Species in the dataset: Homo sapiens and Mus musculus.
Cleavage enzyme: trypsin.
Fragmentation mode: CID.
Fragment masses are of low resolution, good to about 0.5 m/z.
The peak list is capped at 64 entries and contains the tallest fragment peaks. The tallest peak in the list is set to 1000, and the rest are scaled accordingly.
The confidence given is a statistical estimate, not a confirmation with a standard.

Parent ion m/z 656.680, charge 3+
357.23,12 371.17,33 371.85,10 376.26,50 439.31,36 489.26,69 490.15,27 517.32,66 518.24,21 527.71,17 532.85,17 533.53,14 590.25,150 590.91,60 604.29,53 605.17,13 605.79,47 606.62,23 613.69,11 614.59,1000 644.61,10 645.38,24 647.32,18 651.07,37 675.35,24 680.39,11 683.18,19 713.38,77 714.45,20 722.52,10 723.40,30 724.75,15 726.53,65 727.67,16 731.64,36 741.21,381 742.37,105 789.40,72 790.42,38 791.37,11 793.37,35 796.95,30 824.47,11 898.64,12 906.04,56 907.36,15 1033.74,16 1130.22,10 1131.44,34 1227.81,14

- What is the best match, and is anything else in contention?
  (tmt)-GTESHPPEDNWLK(tmt) (99%)

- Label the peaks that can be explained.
  m/z 614.59: y8^2+
m/z 741.21: b5
m/z 590.25: b9^2+
m/z 742.37: b5 iso1
m/z 713.38: a5
m/z 789.40: y4
m/z 726.53: y10^2+
m/z 604.29: b4
m/z 376.26: y1
m/z 790.42: y4 iso1
m/z 796.95: b12^2+
m/z 675.35: y3
m/z 605.17: b4 iso1

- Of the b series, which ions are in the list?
  b4, b5, b9 and b12.

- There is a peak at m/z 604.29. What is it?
  Ion b4 is the peak at m/z 604.29: the first 4 residues (GTES), charge 1+.

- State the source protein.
  TGF-beta-activated kinase 1 and MAP3K7-binding protein 1 (Tab1, Q8CF89, Mus musculus), residues 43 to 55.

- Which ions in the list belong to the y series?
  y1, y3, y4, y8 and y10.